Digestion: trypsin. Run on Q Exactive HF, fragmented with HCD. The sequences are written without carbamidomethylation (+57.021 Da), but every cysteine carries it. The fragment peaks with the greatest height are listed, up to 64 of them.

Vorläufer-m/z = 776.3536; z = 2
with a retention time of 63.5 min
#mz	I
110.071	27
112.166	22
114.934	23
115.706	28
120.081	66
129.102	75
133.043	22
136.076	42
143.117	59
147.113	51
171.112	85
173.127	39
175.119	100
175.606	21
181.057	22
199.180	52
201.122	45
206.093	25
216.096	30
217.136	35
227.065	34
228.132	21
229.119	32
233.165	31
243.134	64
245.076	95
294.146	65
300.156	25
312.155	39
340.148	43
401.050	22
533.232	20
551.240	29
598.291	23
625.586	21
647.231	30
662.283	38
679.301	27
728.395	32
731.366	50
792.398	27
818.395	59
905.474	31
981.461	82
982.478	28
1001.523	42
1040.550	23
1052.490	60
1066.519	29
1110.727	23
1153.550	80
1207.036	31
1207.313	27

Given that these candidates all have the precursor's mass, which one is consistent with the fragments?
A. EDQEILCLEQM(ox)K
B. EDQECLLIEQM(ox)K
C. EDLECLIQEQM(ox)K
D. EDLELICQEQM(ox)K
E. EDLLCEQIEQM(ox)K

EDLECLIQEQM(ox)K, listed as C. Totals of matched b and y ions: 4 for A, 4 for B, 8 for C, 5 for D and 5 for E.

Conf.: very strong
Ions assigned:
* 129.102 = y1-H2O
* 133.043 = imm. C(cam)
* 147.113 = y1
* 227.065 = b2-H2O
* 245.076 = b2
* 294.146 = y2
* 340.148 = b3-H2O
* 533.232 = y4-H2O
* 551.240 = y4
* 647.231 = b5
* 662.283 = y5-NH3
* 679.301 = y5
* 728.395 = y6-CH4SO
* 792.398 = y6
* 905.474 = y7